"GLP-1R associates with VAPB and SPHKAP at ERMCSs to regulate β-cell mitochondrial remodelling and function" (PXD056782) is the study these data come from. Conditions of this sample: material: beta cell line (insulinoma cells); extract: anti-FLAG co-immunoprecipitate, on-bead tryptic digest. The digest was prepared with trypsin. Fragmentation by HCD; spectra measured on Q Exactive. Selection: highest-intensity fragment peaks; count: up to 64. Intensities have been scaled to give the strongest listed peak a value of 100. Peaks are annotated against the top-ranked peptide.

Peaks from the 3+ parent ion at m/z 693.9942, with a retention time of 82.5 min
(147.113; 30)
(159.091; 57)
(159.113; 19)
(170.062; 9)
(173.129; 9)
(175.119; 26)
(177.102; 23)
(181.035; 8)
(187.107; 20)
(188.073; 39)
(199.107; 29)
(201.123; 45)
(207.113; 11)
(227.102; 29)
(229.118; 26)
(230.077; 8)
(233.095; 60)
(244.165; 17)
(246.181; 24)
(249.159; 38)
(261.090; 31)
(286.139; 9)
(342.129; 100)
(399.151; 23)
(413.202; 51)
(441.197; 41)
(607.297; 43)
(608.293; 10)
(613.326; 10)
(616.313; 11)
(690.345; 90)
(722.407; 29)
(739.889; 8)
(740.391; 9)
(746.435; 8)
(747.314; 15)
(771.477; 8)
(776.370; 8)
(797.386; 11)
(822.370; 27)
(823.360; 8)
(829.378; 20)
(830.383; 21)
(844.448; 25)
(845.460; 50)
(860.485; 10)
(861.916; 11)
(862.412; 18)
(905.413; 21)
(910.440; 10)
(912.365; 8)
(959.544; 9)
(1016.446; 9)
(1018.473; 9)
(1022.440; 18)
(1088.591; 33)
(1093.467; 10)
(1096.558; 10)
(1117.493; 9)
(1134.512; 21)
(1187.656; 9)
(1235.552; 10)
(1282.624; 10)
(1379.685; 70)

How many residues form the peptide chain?
Length: 18 residues.

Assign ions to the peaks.
147.113,y1
246.181,y2
722.407,y6
1282.624,y11
1379.685,y12
690.345,y12²⁺
797.386,y14²⁺
861.916,y15²⁺
910.440,y16²⁺
607.297,y16³⁺
261.090,b2
233.095,a2
342.129,internal PED
399.151,internal PADD
441.197,internal PEDV
862.412,y15²⁺ isotope

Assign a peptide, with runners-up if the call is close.
MEPEDVPADDMKDFTIVK 99%